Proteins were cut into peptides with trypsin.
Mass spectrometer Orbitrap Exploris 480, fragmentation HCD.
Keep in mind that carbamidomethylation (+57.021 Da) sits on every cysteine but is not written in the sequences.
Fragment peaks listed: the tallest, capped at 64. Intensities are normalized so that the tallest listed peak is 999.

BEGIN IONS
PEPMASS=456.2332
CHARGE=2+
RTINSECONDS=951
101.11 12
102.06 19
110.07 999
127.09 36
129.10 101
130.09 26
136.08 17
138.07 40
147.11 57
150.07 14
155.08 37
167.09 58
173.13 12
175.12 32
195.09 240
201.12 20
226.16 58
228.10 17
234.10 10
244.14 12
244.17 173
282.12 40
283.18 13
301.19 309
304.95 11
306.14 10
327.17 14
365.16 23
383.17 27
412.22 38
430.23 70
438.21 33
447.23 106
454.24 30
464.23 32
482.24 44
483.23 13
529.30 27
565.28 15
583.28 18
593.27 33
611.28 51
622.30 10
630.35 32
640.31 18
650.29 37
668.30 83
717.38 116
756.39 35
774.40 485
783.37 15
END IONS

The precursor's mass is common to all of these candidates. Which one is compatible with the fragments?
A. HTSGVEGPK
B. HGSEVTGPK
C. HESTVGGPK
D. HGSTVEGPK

D, namely HGSTVEGPK. Count the b and y ions that match: 11 for A, 11 for B, 8 for C and 15 for D.

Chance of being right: 99%
Marked peaks:
147.11	y1
244.17	y2
301.19	y3
430.23	y4
529.30	y5
630.35	y6
717.38	y7
774.40	y8
195.09	b2
282.12	b3
383.17	b4
482.24	b5
611.28	b6
306.14	b6^2+
668.30	b7
129.10	y1-H2O
130.09	y1-NH3
226.16	y2-H2O
283.18	y3-H2O
412.22	y4-H2O
756.39	y8-H2O
365.16	b4-H2O
464.23	b5-H2O
593.27	b6-H2O
650.29	b7-H2O
167.09	a2
454.24	a5
640.31	a7
447.23	p-H2O^2+
127.09	internal GP-CO
155.08	internal GP
173.13	internal TV-CO
201.12	internal TV
101.11	imm K
102.06	imm E
110.07	imm H